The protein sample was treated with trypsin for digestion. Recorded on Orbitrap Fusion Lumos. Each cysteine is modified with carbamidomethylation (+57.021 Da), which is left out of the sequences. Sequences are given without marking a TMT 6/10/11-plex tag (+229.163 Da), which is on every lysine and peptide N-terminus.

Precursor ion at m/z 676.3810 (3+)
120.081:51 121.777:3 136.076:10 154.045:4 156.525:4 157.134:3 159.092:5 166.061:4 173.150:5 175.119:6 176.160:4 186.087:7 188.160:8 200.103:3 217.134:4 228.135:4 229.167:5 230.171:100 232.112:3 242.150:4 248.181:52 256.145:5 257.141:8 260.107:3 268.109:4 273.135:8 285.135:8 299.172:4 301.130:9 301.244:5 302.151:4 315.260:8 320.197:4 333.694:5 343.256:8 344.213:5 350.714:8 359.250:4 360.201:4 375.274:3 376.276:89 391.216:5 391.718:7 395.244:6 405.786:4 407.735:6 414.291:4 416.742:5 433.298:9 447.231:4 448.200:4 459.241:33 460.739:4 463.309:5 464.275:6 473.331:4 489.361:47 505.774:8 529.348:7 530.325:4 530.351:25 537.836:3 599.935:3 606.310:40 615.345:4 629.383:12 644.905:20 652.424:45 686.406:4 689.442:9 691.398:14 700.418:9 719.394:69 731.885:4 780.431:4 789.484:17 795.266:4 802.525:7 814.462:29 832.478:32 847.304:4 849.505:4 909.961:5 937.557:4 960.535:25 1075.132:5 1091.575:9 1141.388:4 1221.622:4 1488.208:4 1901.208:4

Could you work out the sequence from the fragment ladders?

The precursor ion at m/z 676.3810 carries charge 3+, so its neutral mass is 2026.121 Da.

The y series goes from the C-terminus, and its starting value is water plus a proton (19.018):
y1 376.276: +357.258 = K(+229.16)
y2 489.361: +113.085 = L/I
y3 652.424: +163.063 = Y
y4 789.484: +137.060 = H
How far from the last y ion to MH+? 1237.64 = a gap, left open

b series, read from the N-terminus, beginning at a proton (1.007):
b1 344.213: +343.206 = N with the terminal +229.16
b2 459.241: +115.028 = D
b3 606.310: +147.069 = F
b4 719.394: +113.084 = L/I
b5 832.478: +113.084 = L/I
b6 960.535: +128.057 = Q
b7 1091.575: +131.040 = M

Given the precursor mass, the b ion at 1091.575 and the y ion at 789.484 break bonds that are 147.08 apart: F

The matching peptide is NDFLIQMFHYIK; 2026.112 Da is its calculated mass. The masses do not tell L from I, so that choice is not read from the ladders.

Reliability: very strong, 99%
Fragment matches: {"120.081": "imm(F)", "136.076": "imm(Y)", "230.171": "cleaved tag", "232.112": "int(QM-CO)", "242.150": "int(IQ)", "257.141": "int(FH-CO)", "260.107": "int(QM)", "273.135": "int(HY-CO)", "285.135": "int(FH)", "301.130": "int(HY)", "344.213": "b1", "359.250": "y1-NH3", "376.276": "y1", "395.244": "y4 2+", "448.200": "int(FHY)", "459.241": "b2", "489.361": "y2", "606.310": "b3", "652.424": "y3", "691.398": "a4", "719.394": "b4", "789.484": "y4", "814.462": "b5-H2O", "832.478": "b5", "960.535": "b6", "1091.575": "b7", "1221.622": "b8-NH3"}
Another precursor seems to contribute: LASQANIAQVLAELK [z=3] - b2 414.291, b4 629.383, y4 689.442, b5 700.418, y5 802.525